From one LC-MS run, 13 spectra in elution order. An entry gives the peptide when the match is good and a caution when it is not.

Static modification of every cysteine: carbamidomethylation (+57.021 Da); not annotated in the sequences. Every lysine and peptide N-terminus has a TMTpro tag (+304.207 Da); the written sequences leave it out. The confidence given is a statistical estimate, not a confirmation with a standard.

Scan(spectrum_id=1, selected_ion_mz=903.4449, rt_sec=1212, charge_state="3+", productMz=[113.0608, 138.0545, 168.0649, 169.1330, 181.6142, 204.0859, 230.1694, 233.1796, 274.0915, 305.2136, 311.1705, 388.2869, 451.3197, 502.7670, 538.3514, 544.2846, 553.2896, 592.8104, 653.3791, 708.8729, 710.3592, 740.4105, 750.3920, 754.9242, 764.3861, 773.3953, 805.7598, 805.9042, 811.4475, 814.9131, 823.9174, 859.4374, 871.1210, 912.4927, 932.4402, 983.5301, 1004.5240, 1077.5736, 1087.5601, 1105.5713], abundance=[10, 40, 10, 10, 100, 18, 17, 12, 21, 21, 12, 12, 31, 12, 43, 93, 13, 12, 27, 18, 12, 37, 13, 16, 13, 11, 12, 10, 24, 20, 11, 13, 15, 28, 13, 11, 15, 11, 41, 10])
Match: MRPNSNT[+79.9663]PVNETATASDSK
Match probability: 0.85
Other candidates: MRPNSNTPVNET[+79.9663]ATASDSK, probability 0.15
Fragment matches for the leading candidate: intact tag (305.2136), int(PVN) (311.1705), y1 (451.3197), b6++ (502.7670), y2 (538.3514), b7-H3PO4++ (544.2846), b8-H3PO4++ (592.8104), y3 (653.3791), y4 (740.4105), y5 (811.4475), y6 (912.4927), y7 (983.5301), b6 (1004.5240), b7-H3PO4 (1087.5601)

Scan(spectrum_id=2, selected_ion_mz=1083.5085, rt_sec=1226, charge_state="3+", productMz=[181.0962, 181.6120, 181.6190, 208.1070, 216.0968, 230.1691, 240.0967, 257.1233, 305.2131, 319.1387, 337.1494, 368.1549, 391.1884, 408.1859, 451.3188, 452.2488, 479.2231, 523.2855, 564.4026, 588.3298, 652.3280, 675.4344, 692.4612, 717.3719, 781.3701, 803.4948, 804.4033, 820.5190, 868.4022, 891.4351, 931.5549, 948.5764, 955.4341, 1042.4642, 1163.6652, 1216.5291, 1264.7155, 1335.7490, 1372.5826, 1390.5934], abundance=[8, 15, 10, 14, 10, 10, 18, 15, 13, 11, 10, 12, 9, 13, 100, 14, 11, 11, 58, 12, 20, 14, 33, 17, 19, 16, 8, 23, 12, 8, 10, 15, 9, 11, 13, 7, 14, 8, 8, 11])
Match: M[+15.9949]AEESSSSSSSSS[+79.9663]PTAATSQQQQLK
Match probability: 0.75
Other candidates: M[+15.9949]AEESSSSSSSS[+79.9663]SPTAATSQQQQLK, probability 0.10; M[+15.9949]AEESSSSSSSSSPT[+79.9663]AATSQQQQLK, probability 0.05
Fragment matches for the leading candidate: int(SQ) (216.0968), int(QQ) (257.1233), intact tag (305.2131), y1 (451.3188), b1 (452.2488), b2 (523.2855), y2 (564.4026), b3-CH4SO (588.3298), b3 (652.3280), y3-NH3 (675.4344), y3 (692.4612), b4-CH4SO (717.3719), b4 (781.3701), y4-NH3 (803.4948), b5-CH4SO (804.4033), y4 (820.5190), b5 (868.4022), b6-CH4SO (891.4351), y5-NH3 (931.5549), y5 (948.5764), b6 (955.4341), b7 (1042.4642), y7 (1163.6652), b9 (1216.5291), y8 (1264.7155), y9 (1335.7490), b11-H2O (1372.5826), b11 (1390.5934)

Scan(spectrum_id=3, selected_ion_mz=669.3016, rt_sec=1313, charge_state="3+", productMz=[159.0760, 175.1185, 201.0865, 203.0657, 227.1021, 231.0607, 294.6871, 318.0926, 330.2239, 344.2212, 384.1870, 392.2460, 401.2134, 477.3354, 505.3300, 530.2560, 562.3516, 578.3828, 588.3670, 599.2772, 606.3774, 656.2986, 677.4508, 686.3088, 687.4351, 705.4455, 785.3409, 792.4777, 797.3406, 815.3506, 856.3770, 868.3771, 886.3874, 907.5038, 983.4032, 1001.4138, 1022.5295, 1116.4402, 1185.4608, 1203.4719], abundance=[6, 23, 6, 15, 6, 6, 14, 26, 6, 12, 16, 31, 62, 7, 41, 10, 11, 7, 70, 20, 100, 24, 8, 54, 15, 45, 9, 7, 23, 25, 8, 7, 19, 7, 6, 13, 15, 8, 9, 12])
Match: SLTVSDDAESS[+79.9663]EPER
Match probability: 0.95
Fragment matches: y1 (175.1185), int(AE) (201.0865), int(SD) (203.0657), int(EP) (227.1021), int(DD) (231.0607), int(SDD) (318.0926), y3-NH3 (384.1870), b1 (392.2460), y3 (401.2134), a2 (477.3354), b2 (505.3300), y4 (530.2560), a3 (578.3828), b3-H2O (588.3670), y5-H3PO4 (599.2772), b3 (606.3774), a4 (677.4508), y6-H3PO4 (686.3088), b4-H2O (687.4351), b4 (705.4455), b5 (792.4777), y7-H3PO4 (815.3506), y8-H3PO4 (886.3874), b6 (907.5038), y9-H3PO4 (1001.4138), b7 (1022.5295), y10-H3PO4 (1116.4402), y11-H3PO4 (1203.4719)

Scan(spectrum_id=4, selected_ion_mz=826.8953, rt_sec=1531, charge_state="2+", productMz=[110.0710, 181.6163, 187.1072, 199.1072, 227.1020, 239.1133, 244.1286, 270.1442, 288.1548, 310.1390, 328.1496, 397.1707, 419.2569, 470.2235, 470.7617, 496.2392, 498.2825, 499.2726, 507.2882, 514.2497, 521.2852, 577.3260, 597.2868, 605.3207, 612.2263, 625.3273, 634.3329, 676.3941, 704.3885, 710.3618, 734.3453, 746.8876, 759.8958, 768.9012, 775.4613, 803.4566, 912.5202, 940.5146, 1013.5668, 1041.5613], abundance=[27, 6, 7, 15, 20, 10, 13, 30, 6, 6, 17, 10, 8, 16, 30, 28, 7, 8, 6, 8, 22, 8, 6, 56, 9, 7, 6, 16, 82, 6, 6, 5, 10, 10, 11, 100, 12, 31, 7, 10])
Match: NGEVVHTPETS[+79.9663]V
Match probability: 0.75
Other candidates: NGEVVHTPET[+79.9663]SV, probability 0.20
Fragment matches for the leading candidate: imm H (110.0710), y2-H3PO4 (187.1072), int(TP) (199.1072), int(PE) (227.1020), int(HT) (239.1133), y3-H3PO4 (288.1548), int(TPE-H2O) (310.1390), int(TPE) (328.1496), b1 (419.2569), b6++ (470.7617), y5-H3PO4 (514.2497), b7++ (521.2852), a3 (577.3260), b3 (605.3207), y5 (612.2263), b9-H2O++ (625.3273), b9++ (634.3329), a4 (676.3941), b4 (704.3885), a5 (775.4613), b5 (803.4566), a6 (912.5202), b6 (940.5146), a7 (1013.5668), b7 (1041.5613)

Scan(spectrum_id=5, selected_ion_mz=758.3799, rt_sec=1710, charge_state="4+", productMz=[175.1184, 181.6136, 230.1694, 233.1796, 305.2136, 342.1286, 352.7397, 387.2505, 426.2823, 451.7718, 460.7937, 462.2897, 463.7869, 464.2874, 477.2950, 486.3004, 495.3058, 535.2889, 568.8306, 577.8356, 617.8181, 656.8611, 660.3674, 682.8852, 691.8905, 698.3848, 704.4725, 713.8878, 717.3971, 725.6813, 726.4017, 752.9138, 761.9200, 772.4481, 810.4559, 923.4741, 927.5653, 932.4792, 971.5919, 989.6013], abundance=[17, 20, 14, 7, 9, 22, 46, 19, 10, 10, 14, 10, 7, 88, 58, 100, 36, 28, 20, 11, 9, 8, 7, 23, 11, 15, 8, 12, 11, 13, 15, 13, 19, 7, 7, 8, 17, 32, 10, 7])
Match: KNS[+79.9663]TDLDSAPEDPTS[+79.9663]PKR
Match probability: 0.90
Other candidates: KNST[+79.9663]DLDSAPEDPTS[+79.9663]PKR, probability 0.05
Fragment matches for the leading candidate: y1 (175.1184), intact tag (305.2136), int(PED) (342.1286), y3++ (352.7397), y4-H3PO4++ (387.2505), b2++ (426.2823), b3-H3PO4++ (460.7937), y6-H3PO4++ (486.3004), y6++ (535.2889), b5-H3PO4++ (568.8306), b5++ (617.8181), y9-H3PO4++ (656.8611), b7-H3PO4++ (682.8852), y3 (704.4725), b8-H3PO4++ (726.4017), b9-H3PO4++ (761.9200), b12-H3PO4++ (932.4792), y6-H3PO4 (971.5919)

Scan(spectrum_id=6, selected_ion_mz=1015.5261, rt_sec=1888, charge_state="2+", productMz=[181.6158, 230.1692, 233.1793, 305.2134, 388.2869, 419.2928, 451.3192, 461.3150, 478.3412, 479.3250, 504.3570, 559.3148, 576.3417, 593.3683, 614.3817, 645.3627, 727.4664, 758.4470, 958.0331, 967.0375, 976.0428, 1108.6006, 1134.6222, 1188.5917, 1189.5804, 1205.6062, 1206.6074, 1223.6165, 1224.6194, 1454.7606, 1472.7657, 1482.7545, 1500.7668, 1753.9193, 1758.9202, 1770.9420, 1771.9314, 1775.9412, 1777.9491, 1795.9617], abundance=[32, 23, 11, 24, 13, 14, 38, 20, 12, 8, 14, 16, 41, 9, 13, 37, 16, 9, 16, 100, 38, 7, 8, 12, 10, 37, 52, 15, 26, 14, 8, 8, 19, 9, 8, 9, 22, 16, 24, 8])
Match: RDS[+79.9663]LTGSSDLYK
Match probability: 0.60
Other candidates: RDSLTGSS[+79.9663]DLYK, probability 0.15; RDSLT[+79.9663]GSSDLYK, probability 0.10; RDSLTGS[+79.9663]SDLYK, probability 0.10
Fragment matches for the leading candidate: intact tag (305.2134), y1 (451.3192), b1 (461.3150), b2-NH3 (559.3148), b2 (576.3417), y2 (614.3817), b3-H3PO4 (645.3627), y3 (727.4664), b4-H3PO4 (758.4470), b9-H3PO4 (1205.6062), b9-H3PO4 M+1 (1206.6074)

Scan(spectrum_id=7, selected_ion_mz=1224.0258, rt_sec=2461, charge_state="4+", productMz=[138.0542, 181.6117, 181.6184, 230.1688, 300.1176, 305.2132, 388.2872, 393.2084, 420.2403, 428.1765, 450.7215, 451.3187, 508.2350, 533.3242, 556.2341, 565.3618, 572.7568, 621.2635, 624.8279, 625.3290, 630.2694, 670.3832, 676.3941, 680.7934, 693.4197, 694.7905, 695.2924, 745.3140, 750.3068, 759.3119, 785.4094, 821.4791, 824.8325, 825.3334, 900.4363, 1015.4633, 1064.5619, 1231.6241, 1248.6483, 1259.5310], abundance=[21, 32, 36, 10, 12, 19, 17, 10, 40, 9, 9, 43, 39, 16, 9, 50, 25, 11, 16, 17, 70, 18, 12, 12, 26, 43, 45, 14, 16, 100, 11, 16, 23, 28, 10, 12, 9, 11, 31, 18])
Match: DLHDDDEDEEMLETADGESM[+15.9949]NTEESNQGSTPSDQQQNK
Match probability: 0.85
Fragment matches: int(PSD) (300.1176), intact tag (305.2132), b4++ (393.2084), b1 (420.2403), int(PSDQ) (428.1765), b5++ (450.7215), y1 (451.3187), b6++ (508.2350), b2 (533.3242), int(PSDQQ) (556.2341), y2 (565.3618), b7++ (572.7568), b8-H2O++ (621.2635), y8++ (624.8279), y8++ M+1 (625.3290), b8++ (630.2694), b3 (670.3832), y3-NH3 (676.3941), y3 (693.4197), b9++ (694.7905), b9++ M+1 (695.2924), b10-H2O++ (750.3068), b10++ (759.3119), b4 (785.4094), y4 (821.4791), b11++ (824.8325), b11++ M+1 (825.3334), b5 (900.4363), b6 (1015.4633), y6 (1064.5619), y8-NH3 (1231.6241), y8 (1248.6483), b8 (1259.5310)

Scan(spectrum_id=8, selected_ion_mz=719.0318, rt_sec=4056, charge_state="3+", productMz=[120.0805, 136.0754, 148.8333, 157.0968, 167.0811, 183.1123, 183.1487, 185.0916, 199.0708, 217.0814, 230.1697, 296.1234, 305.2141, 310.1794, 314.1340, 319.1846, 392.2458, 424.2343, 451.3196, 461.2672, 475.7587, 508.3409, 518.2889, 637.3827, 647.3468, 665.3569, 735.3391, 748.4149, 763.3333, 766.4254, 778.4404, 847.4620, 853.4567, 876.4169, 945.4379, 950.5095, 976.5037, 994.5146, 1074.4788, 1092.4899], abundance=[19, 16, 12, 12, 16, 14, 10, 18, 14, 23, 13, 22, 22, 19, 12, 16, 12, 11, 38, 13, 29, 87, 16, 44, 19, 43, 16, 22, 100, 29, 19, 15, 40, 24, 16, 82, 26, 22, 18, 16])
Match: SS[+79.9663]GFISELPSEEGK
Match probability: 0.98
Fragment matches: imm F (120.0805), int(PS-CO) (157.0968), int(PS-H2O) (167.0811), int(PS) (185.0916), int(SE-H2O) (199.0708), int(SE) (217.0814), int(PSE-H2O) (296.1234), intact tag (305.2141), int(PSE) (314.1340), b1 (392.2458), y1 (451.3196), b2-H3PO4 (461.2672), y6++ (475.7587), y2 (508.3409), b3-H3PO4 (518.2889), y3 (637.3827), b4-H3PO4 (665.3569), a4 (735.3391), y4-H2O (748.4149), b4 (763.3333), y4 (766.4254), b5-H3PO4 (778.4404), y5 (853.4567), b5 (876.4169), b6-H2O (945.4379), y6 (950.5095), b7-H3PO4 (994.5146), b7-H2O (1074.4788), b7 (1092.4899)

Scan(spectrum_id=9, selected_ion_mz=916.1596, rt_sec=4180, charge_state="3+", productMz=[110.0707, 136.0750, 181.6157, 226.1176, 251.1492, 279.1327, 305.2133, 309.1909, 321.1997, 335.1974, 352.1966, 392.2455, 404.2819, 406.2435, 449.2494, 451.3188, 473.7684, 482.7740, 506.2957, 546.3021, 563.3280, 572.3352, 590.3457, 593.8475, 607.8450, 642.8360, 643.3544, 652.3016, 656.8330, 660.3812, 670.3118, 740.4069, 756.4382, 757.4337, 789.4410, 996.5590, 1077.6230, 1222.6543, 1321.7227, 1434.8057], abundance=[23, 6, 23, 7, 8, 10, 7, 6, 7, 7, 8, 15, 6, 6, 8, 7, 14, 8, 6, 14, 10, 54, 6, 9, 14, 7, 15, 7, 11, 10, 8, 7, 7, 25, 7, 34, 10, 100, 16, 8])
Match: SPT[+79.9663]PPPTLHLVPEPAAPPPPPPR
Match probability: 0.75
Other candidates: S[+79.9663]PTPPPTLHLVPEPAAPPPPPPR, probability 0.15
Fragment matches for the leading candidate: imm H (110.0707), int(LH) (251.1492), intact tag (305.2133), y3-NH3 (352.1966), b1 (392.2455), y4-NH3 (449.2494), int(PPPTL) (506.2957), y5-NH3 (546.3021), y5 (563.3280), b3-H3PO4 (572.3352), b9-H3PO4++ (607.8450), y6-NH3 (643.3544), b3-H2O (652.3016), b9++ (656.8330), y6 (660.3812), b3 (670.3118), y7-NH3 (740.4069), y7 (757.4337), y10 (996.5590), b8-H3PO4 (1077.6230), y12 (1222.6543), y13 (1321.7227), y14 (1434.8057)

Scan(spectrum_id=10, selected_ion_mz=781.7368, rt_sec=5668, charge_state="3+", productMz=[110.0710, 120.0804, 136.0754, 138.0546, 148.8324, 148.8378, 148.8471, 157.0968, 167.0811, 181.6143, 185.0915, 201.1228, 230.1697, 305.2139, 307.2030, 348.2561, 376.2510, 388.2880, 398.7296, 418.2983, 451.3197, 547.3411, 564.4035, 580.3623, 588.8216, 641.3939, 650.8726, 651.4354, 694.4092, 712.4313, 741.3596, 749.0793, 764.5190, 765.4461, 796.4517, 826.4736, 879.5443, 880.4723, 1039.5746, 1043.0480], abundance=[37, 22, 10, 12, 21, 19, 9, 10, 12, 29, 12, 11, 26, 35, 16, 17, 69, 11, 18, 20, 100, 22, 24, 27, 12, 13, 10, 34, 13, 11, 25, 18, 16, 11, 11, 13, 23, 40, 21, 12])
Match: APS[+79.9663]VANVGSHCDLSLK
Match probability: 0.99
Fragment matches: imm H (110.0710), int(VG) (157.0968), int(LS) (201.1228), intact tag (305.2139), a1 (348.2561), b1 (376.2510), y1 (451.3197), y2 (564.4035), y7++ (588.8216), b4-H3PO4 (641.3939), y3 (651.4354), b5-H3PO4 (712.4313), b12-H3PO4++ (741.3596), precursor-H3PO4+++ (749.0793), y4 (764.5190), b6-H3PO4 (826.4736), y5 (879.5443), y6 (1039.5746)

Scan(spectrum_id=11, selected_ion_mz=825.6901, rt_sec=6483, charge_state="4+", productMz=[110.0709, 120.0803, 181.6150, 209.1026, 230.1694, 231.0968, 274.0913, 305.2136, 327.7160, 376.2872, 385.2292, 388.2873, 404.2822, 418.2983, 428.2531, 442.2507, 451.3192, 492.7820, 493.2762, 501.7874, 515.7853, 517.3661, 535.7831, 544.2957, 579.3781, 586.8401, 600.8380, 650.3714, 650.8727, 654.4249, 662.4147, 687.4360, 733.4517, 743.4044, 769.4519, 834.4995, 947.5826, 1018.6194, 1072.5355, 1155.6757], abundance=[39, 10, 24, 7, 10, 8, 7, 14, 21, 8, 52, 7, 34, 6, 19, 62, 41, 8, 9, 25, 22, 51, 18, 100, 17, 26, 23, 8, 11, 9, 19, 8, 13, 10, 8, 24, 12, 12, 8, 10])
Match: VIHDNFGIVEGLM[+15.9949]TTVHAITAT[+79.9663]QK
Match probability: 0.98
Fragment matches: imm H (110.0709), imm F (120.0803), int(HA) (209.1026), intact tag (305.2136), b3++ (327.7160), a1 (376.2872), b4++ (385.2292), b1 (404.2822), b5++ (442.2507), y1 (451.3192), b6++ (515.7853), b2 (517.3661), b7-NH3++ (535.7831), b7++ (544.2957), y2 (579.3781), b8++ (600.8380), b9++ (650.3714), b9++ M+1 (650.8727), b3 (654.4249), y3-H3PO4 (662.4147), y4-H3PO4 (733.4517), b11++ (743.4044), b4 (769.4519), y5-H3PO4 (834.4995), y6-H3PO4 (947.5826), y7-H3PO4 (1018.6194), y8-H3PO4 (1155.6757)

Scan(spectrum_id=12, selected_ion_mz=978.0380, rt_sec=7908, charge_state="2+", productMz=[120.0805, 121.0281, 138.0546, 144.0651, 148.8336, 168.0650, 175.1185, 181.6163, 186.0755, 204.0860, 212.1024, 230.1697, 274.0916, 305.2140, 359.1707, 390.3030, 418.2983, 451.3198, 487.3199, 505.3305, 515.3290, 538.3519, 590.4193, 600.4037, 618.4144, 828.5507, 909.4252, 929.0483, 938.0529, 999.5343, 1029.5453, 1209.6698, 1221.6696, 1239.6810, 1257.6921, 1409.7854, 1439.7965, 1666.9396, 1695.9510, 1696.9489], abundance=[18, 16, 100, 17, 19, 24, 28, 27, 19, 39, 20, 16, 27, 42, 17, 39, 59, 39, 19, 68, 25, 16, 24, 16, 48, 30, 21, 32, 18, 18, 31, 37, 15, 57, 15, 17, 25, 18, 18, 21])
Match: ISLPLPNFSS[+79.9663]LNLR
Match probability: 0.60
Other candidates: ISLPLPNFS[+79.9663]SLNLR, probability 0.25
Fragment matches for the leading candidate: imm F (120.0805), y1 (175.1185), int(PN) (212.1024), intact tag (305.2140), int(PNF) (359.1707), a1 (390.3030), b1 (418.2983), b2-H2O (487.3199), b2 (505.3305), y4 (515.3290), a3 (590.4193), b3-H2O (600.4037), b3 (618.4144), b5 (828.5507), precursor-H3PO4++ (929.0483), y9-H3PO4 (1029.5453), y11-H3PO4 (1239.6810), y13-H3PO4 (1439.7965)

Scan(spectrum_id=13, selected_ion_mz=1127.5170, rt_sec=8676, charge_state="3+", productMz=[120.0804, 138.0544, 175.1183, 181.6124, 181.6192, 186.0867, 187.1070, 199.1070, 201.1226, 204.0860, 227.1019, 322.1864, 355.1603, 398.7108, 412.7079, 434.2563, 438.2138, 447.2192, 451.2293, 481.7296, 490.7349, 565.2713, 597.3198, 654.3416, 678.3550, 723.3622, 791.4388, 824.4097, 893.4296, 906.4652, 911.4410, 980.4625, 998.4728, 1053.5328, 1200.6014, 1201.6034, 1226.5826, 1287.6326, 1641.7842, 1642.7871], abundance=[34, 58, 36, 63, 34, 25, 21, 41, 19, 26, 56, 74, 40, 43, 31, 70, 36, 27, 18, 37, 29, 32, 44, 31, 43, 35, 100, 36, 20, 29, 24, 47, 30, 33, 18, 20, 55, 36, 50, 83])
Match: EYGS[+79.9663]TSSIDVQGMPEQSFFDILNEFR
Match probability: 0.75
Other candidates: EYGST[+79.9663]SSIDVQGMPEQSFFDILNEFR, probability 0.10; EYGSTSS[+79.9663]IDVQGMPEQSFFDILNEFR, probability 0.05; EYGSTS[+79.9663]SIDVQGMPEQSFFDILNEFR, probability 0.05
Fragment matches for the leading candidate: imm F (120.0804), y1 (175.1183), int(QG) (186.0867), int(PE-CO) (199.1070), int(SI) (201.1226), int(PE) (227.1019), y2 (322.1864), int(PEQ) (355.1603), b1 (434.2563), y3 (451.2293), y4 (565.2713), b2 (597.3198), b3 (654.3416), y5 (678.3550), b4-H3PO4 (723.3622), y6 (791.4388), b5-H3PO4 (824.4097), y7 (906.4652), b6-H3PO4 (911.4410), b7-H3PO4 (998.4728), y8 (1053.5328), y9 (1200.6014), y9 M+1 (1201.6034), b9-H3PO4 (1226.5826), y10 (1287.6326), y13 (1641.7842), y13 M+1 (1642.7871)

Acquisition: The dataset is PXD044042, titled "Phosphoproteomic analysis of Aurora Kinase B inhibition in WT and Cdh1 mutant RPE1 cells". The analysed material came from Homo sapiens. Conditions of this sample: strain: RPE1; material: cells; tmt mix: wild type and Cdh1 mutant, barasertib and untreated. The proteins were cleaved with trypsin. Mass spectrometer Orbitrap Eclipse, fragmentation HCD.